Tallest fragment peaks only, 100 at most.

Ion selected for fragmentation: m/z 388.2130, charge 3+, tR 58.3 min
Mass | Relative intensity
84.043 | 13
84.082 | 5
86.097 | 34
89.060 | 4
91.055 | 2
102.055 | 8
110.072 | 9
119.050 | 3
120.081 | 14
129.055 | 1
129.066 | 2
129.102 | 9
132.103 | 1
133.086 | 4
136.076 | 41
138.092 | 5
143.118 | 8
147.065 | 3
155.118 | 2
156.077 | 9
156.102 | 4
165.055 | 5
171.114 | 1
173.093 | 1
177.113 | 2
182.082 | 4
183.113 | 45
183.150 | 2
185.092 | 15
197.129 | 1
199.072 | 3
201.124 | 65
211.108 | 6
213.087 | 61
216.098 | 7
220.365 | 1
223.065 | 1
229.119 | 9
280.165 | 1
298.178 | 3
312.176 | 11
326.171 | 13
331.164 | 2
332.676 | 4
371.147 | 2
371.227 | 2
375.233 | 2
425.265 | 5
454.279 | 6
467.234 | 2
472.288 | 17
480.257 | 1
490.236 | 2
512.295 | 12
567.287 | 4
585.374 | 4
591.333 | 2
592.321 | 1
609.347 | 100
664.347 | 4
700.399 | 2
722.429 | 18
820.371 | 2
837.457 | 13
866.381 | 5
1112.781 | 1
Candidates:
  DPIDIPSHRL 0.99
Modified residues: none
Precursor mass error: +2.5 ppm
Share of listed intensity explained: 55%
Protein: Piwi-like protein 1 (PIWIL1, Q96J94)
Location: 237-246
Protein's organism: Homo sapiens
Observed mass: 1161.617 Da
Annotation:
m/z 132.103: y1+
m/z 425.265: y3+
m/z 512.295: y4+
m/z 609.347: y5+
m/z 722.429: y6+
m/z 837.457: y7+
m/z 213.087: b2+
m/z 326.171: b3+
m/z 591.333: y5-H2O+
m/z 592.321: y5-NH3+
m/z 185.092: a2+
m/z 298.178: a3+
m/z 201.124: int ID-CO
m/z 229.119: int ID
m/z 86.097: Imm-L/I
m/z 110.072: Imm-H

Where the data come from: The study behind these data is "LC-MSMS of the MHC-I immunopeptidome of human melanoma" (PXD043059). This sample is of Homo sapiens origin. Experimental condition: extract: MHC class I immunoprecipitated peptides. Enzyme field: none; sample not digested. Instrument for these spectra: orbitrap.